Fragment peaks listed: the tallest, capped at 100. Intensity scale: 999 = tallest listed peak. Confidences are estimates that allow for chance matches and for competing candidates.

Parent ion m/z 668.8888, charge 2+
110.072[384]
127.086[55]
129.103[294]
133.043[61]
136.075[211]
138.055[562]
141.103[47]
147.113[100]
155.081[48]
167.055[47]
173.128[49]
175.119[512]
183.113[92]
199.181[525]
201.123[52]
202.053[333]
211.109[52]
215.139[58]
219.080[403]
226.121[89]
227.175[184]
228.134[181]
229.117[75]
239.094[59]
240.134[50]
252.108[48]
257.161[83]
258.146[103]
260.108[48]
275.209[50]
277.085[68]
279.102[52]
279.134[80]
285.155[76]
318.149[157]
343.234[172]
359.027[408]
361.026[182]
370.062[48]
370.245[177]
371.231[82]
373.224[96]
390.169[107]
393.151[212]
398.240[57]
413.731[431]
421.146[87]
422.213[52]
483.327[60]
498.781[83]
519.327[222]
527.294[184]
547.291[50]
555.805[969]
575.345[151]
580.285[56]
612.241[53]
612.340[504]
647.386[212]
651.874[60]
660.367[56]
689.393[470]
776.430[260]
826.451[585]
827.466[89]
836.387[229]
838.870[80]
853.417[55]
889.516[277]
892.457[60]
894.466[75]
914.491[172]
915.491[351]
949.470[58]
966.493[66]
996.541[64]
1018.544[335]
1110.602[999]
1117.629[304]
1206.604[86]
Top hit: LLGGGLHNSTIVR (prob. 99%)
Modifications: none
Formula: C58H101N19O17
Error: +0.6 ppm
Intensity explained: 46%
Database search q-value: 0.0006
From protein: CCT-theta (LOC101262749, A0A3Q7EJA6)
Peak assignments: 110.07 [H immonium]; 175.12 [y1+]; 199.18 [a2+]; 215.14 [internal TI]; 227.18 [b2+]; 228.13 [internal LGG]; 252.11 [internal HN]; 257.16 [y2-NH3+]; 285.16 [internal LGGG]; 370.25 [y3-NH3+]; 398.24 [b5+]; 413.73 [y7++]; 422.21 [internal GLHN]; 498.78 [y9++]; 527.29 [y10++]; 547.29 [y11-NH3++]; 555.81 [y11++]; 575.35 [y5+]; 612.34 [y12++]; 660.37 [precursor-NH3++]; 689.39 [y6+]; 826.45 [y7+]; 1110.60 [y11+]

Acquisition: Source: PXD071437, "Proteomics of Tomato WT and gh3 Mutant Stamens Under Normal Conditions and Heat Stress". The biological source of the sample is Solanum lycopersicum. Sample conditions: strain: Micro-Tom; material: stamens from 10 mm floral buds. Digestion of the proteins employed trypsin. Spectra from Q Exactive.